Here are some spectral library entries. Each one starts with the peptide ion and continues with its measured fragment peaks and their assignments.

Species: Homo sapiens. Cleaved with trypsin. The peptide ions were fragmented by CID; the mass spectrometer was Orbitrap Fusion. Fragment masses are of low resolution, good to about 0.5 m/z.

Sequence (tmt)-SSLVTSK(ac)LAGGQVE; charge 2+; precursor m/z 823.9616
  489.38 6.12
  560.22 6.87 <y6>
  561.29 4.72
  580.10 10.30 <b9++>
  608.71 7.09
  616.11 12.24 <b4>
  617.40 6.73
  637.16 4.84
  673.21 7.77 <y7>
  674.46 4.09
  699.33 5.06 <b5-H2O>
  701.49 7.65
  717.34 3.71 <b5>
  718.29 3.73
  742.04 4.47
  750.82 100.00 <b13++>
  752.17 4.32
  762.95 6.83
  784.58 3.60
  791.44 4.53
  792.57 4.43
  798.33 3.39
  803.29 4.35
  804.53 4.10
  806.36 19.19
  807.35 4.68
  808.40 4.73
  812.83 9.65
  815.62 11.25
  930.54 7.29 <y9>
  931.93 5.56
  974.62 8.17 <b7>
  975.57 6.13 <b7 isotope>
  1031.45 3.77 <y10>
  1032.68 6.96
  1087.53 5.52 <b8>
  1088.68 13.40
  1158.71 8.03 <b9>
  1159.78 14.76
  1216.76 3.62
Match confidence: very high, 99%

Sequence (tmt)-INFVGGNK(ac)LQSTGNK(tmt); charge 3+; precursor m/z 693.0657
  376.30 11.92 <y1>
  423.60 6.63
  432.52 6.10
  490.31 15.72 <y2>
  530.49 8.35
  534.21 6.47
  547.33 43.73 <y3>
  548.37 7.04 <y3 isotope>
  551.54 100.00 <b8++>
  599.21 5.47
  604.52 5.77 <b3>
  608.09 54.64 <b9++>
  640.21 9.46
  648.24 19.82 <y4>
  649.65 9.80
  663.13 11.46 <b10-H2O++>
  666.60 4.82
  672.25 38.82 <b10++>
  675.45 33.96 <a4>
  678.68 4.91
  681.39 87.60
  684.29 10.17
  699.27 9.15
  703.37 14.27 <b4>
  706.81 9.91 <b11-NH3++ or b11-H2O++>
  715.71 33.35 <b11++>
  718.23 6.34
  735.36 28.34 <y5>
  736.44 7.89 <y5 isotope>
  748.36 9.01
  757.19 24.96
  785.39 13.72 <b13-H2O++>
  786.16 9.51
  846.46 4.88 <y6-NH3>
  863.41 14.93 <y6>
  864.52 6.23 <y6 isotope>
  1101.70 8.37 <b8>
  1102.88 5.69 <b8 isotope>
  1214.79 7.51 <b9>
  1215.96 6.47 <b9 isotope>
Match confidence: very high, 99%

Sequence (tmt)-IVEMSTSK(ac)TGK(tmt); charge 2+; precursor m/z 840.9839
  315.30 22.96 <a1>
  343.26 51.17 <b1>
  376.32 13.39 <y1>
  433.32 37.48 <y2>
  442.31 39.82 <b2>
  534.33 54.69 <y3>
  543.41 11.59 <a3>
  571.40 89.79 <b3>
  702.35 48.39 <b4>
  704.40 31.59 <y4>
  762.51 13.66
  769.21 18.68
  787.22 12.37
  789.37 33.01 <b5>
  791.47 50.29 <y5>
  800.89 9.69
  809.93 21.98
  819.27 45.46
  822.97 34.74
  826.13 11.65
  831.98 45.07 <precursor-H2O++>
  872.49 12.45 <b6-H2O>
  890.53 19.25 <b6>
  892.54 43.75 <y6>
  959.64 12.90 <b7-H2O>
  977.53 16.16 <b7>
  979.69 80.57 <y7>
  1110.74 79.35 <y8>
  1129.82 26.05 <b8-H2O>
  1147.83 18.29 <b8>
  1221.81 11.50
  1239.87 67.82 <y9>
  1248.84 21.89 <b9>
  1338.96 100.00 <y10>
  1451.96 19.69
  1522.96 19.21
  1523.96 52.83
  1524.94 26.37
  1525.90 17.90
  1526.96 40.31
Match confidence: very high, 99%